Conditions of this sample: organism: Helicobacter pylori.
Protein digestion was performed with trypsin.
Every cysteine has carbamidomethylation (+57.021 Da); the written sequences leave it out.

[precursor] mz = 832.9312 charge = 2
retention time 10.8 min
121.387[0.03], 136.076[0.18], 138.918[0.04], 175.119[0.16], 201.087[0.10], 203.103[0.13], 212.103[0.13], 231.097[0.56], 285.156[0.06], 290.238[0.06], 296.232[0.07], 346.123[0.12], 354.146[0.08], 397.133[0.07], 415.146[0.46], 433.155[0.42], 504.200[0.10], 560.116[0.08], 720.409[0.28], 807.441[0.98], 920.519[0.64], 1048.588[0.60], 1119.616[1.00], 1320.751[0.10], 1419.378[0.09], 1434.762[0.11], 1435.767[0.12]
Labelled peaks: y1 (175.119), a2 (203.103), b2 (231.097), b3 (346.123), b4-H2O (415.146), b4 (433.155), y6 (720.409), y7 (807.441), y8 (920.519), y9 (1048.588), y10 (1119.616), y13 (1434.762), y13 isotope (1435.767)
Interpretation: TEDSIAQISTTMLVR (99%)
Theoretical neutral mass: 1663.8451 Da
Precursor mass error: +1.7 ppm
Intensity explained: 83%
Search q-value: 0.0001
Precursor neutral mass: 1663.848 Da